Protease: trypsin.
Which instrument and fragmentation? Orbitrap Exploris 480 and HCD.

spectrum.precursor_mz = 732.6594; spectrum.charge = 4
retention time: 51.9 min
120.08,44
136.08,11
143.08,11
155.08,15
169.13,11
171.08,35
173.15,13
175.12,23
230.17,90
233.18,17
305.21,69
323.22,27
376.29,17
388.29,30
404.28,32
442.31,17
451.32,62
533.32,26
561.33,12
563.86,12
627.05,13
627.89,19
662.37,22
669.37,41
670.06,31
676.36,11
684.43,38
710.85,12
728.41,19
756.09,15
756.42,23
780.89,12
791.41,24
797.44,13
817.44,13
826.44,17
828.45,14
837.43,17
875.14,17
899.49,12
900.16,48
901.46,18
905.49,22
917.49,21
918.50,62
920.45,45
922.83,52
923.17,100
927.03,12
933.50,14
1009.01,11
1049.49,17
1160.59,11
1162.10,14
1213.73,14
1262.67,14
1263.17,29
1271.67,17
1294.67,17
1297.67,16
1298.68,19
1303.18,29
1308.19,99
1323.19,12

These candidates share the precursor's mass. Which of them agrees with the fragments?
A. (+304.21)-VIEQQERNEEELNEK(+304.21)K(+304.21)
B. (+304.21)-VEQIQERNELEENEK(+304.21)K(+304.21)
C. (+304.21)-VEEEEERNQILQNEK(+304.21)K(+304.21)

C, sequence (+304.21)-VEEEEERNQILQNEK(+304.21)K(+304.21). Count the b and y ions that match: 7 for A, 9 for B and 19 for C.

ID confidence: very high, 99%
Peaks accounted for:
cleaved tag	305.21
a(1)	376.29
b(1)	404.28
y(2)^2+	442.31
y(1)	451.32
b(2)	533.32
y(4)^2+	563.86
y(10)^3+	627.05
y(5)^2+	627.89
b(3)	662.37
y(11)^3+	670.06
y(6)^2+	684.43
p-17^4+	728.41
y(13)^3+	756.09
y(13)^3+ iso1	756.42
b(10)^2+	780.89
b(4)	791.41
b(15)^3+	826.44
b(11)^2+	837.43
b(12)^2+	901.46
b(5)	920.45
b(6)	1049.49
y(15)^2+	1262.67
y(15)^2+ iso1	1263.17